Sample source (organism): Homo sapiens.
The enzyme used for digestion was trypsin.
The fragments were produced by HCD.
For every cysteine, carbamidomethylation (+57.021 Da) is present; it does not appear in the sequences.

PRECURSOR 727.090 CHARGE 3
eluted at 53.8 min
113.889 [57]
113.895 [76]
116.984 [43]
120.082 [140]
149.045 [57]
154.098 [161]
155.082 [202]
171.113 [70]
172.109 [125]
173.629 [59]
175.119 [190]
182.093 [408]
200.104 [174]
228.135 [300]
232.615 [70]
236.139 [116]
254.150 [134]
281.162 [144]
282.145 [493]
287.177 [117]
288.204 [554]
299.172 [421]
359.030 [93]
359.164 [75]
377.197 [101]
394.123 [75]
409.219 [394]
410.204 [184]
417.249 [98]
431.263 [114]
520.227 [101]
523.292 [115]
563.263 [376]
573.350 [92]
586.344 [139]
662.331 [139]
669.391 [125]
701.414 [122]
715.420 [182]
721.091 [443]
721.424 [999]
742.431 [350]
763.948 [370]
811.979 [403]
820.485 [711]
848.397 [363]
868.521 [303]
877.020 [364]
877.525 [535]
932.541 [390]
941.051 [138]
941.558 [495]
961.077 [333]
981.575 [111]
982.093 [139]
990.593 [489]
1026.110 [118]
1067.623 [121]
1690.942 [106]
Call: QAVQILQQVTVRLEERIR (confidence 90%)
Modified residues: none | Elemental formula: C94H167N31O28 | Monoisotopic mass: 2178.2597 Da | Bonds covered: 10 of 17 | Taxon: Homo sapiens
Labelled peaks:
y1 175.119
y2 288.204
y4 573.350
y4++ 287.177
y9++ 586.344
y12++ 763.948
y13++ 820.485
y14++ 877.020
y15++ 941.051
y16++ 990.593
y17++ 1026.110
b2 200.104
b3 299.172
y13-NH3++ 811.979
y14-NH3++ 868.521
y15-NH3++ 932.541
y16-H2O++ 981.575
b2-H2O 182.093
b3-H2O 281.162
b3-NH3 282.145
b4-H2O 409.219
b4-NH3 410.204
b5-NH3 523.292
a2 172.109
prec-H2O+++ 721.091
prec-NH3+++ 721.424
internal AV 171.113
internal VQ 228.135
y14++ M+1 877.525